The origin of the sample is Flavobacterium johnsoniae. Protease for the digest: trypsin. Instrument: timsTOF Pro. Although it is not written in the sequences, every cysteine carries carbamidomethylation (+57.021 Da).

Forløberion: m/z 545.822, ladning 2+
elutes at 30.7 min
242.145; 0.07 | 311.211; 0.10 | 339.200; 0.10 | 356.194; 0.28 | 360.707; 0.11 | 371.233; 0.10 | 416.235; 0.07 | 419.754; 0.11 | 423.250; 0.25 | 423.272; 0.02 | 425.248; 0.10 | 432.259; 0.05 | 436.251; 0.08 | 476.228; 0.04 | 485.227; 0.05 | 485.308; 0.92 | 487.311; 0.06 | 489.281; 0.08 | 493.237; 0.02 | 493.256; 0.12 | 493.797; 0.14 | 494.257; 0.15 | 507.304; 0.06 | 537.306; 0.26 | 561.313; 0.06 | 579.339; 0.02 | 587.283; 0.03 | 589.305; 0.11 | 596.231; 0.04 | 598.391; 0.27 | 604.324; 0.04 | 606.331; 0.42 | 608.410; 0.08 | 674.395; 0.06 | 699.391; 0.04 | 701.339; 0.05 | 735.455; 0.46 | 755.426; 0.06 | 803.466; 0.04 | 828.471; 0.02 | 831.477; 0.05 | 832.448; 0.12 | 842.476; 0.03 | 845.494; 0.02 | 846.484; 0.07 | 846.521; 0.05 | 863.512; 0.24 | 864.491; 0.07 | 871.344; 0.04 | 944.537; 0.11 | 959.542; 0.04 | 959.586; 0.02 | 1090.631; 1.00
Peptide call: NLQHIPQIK
Match confidence: firm
Next best: none
Modifications: none
Molecular formula: C49H83N15O13
Share of listed intensity explained: 51%
Bonds covered: 6 of 8
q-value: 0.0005
Measured neutral mass: 1089.629 Da
Ions assigned:
- y4, 485.308
- y5, 598.391
- y6, 735.455
- y7, 863.512
- y7++, 432.259
- b3, 356.194
- b4, 493.256
- b5, 606.331
- b7++, 416.235
- b8, 944.537
- y3-NH3, 371.233
- y7-NH3, 846.484
- y8-NH3, 959.586
- b4-NH3, 476.228
- b5-NH3, 589.305
- parent-NH3++, 537.306